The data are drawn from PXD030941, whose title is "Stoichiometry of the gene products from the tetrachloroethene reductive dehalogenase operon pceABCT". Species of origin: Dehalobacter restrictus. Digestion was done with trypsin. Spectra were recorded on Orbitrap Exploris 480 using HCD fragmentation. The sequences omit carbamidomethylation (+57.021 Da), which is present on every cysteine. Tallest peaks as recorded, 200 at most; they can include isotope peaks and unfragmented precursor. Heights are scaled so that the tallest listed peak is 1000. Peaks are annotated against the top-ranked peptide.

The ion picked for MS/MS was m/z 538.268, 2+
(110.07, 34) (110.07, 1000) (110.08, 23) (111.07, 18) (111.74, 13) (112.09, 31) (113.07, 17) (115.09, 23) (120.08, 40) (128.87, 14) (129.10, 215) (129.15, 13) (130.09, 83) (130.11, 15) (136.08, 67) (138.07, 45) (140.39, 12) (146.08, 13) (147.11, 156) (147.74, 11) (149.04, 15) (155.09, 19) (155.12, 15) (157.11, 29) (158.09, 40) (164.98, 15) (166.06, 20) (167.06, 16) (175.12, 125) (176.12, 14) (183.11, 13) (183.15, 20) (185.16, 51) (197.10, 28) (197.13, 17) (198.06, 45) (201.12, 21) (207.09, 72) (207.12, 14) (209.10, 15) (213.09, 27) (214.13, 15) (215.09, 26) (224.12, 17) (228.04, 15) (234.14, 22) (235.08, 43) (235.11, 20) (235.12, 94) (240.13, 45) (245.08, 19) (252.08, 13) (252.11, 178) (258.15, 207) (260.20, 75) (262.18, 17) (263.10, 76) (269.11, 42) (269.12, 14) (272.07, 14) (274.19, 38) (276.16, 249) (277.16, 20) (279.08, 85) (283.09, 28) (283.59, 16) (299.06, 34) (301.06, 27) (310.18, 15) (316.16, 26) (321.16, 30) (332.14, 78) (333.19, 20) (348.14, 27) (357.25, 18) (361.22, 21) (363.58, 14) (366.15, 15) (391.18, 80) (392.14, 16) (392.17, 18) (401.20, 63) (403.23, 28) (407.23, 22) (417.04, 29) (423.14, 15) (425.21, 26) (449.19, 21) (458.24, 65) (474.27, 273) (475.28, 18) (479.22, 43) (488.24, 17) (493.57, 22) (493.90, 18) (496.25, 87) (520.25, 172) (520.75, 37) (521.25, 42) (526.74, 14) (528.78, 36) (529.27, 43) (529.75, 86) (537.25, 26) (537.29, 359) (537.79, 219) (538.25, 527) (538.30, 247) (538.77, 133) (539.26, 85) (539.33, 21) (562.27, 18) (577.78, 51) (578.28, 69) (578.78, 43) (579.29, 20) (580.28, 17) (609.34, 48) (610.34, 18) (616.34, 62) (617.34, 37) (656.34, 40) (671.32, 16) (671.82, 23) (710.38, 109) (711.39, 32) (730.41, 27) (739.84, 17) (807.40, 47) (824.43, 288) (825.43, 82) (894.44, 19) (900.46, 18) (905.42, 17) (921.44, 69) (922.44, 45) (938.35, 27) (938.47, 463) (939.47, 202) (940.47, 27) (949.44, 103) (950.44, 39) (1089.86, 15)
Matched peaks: 175.12 [y1 +R], 333.19 [y3 +GT], 496.25 [y4 +Y], 609.34 [y5 +I], 710.38 [y6 +T], 824.43 [y7 +N], 938.47 [y8 +N], 252.11 [b2 +HN], 366.15 [b3 +N], 580.28 [b5 +TI], 157.11 [y1-H2O], 158.09 [y1-NH3], 316.16 [y3-NH3], 479.22 [y4-NH3], 807.40 [y7-NH3], 921.44 [y8-NH3], 235.08 [b2-NH3], 348.14 [b3-H2O], 449.19 [b4-H2O], 562.27 [b5-H2O], 224.12 [a2], 529.75 [prec-NH3++], 110.07 [imm(H)], 112.09 [imm(R-NH3)], 136.08 [imm(Y)], 111.07 [imm(H) 13C], 176.12 [y1 13C], 610.34 [y5 13C], 711.39 [y6 13C], 825.43 [y7 13C], 922.44 [y8-NH3 13C], 939.47 [y8 13C], 940.47 [y8 13C2]
Suggested sequence: HNNTIYGTR
Chance of being right: 0.99
Chemical formula: C45H70N16O15 | Monoisotopic mass: 1074.5207 Da | Cleavages seen: 7 of 8 | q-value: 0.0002 | Observed mass: 1074.521 Da | Stretches of unproven order: G7-T8